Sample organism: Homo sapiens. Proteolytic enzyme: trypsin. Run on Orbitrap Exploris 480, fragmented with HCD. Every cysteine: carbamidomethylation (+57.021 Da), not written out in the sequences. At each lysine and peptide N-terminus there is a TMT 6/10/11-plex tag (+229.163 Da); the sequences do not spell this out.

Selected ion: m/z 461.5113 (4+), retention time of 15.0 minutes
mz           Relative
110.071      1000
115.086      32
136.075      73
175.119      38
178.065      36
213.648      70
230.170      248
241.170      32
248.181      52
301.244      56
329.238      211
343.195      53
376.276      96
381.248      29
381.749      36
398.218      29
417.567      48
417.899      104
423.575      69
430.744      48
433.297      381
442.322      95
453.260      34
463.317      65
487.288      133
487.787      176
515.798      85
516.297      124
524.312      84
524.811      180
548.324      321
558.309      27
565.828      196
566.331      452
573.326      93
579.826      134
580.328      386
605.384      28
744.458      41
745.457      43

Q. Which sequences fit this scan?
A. VLYRPDGQHDGK
Match probability: 0.99
Other contenders: none found

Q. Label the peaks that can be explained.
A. 110.07 = immonium H, 136.08 = immonium Y, 230.17 = whole tag, 301.24 = a1, 329.24 = b1, 343.20 = y4++, 376.28 = y1, 381.25 = b4++, 398.22 = y5-H2O++, 433.30 = y2, 442.32 = b2, 487.29 = b6++, 515.80 = b7++, 548.32 = y3, 579.83 = b8++, 605.38 = b3, 744.46 = b4-NH3

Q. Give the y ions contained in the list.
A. y1, y2, y3 and y4.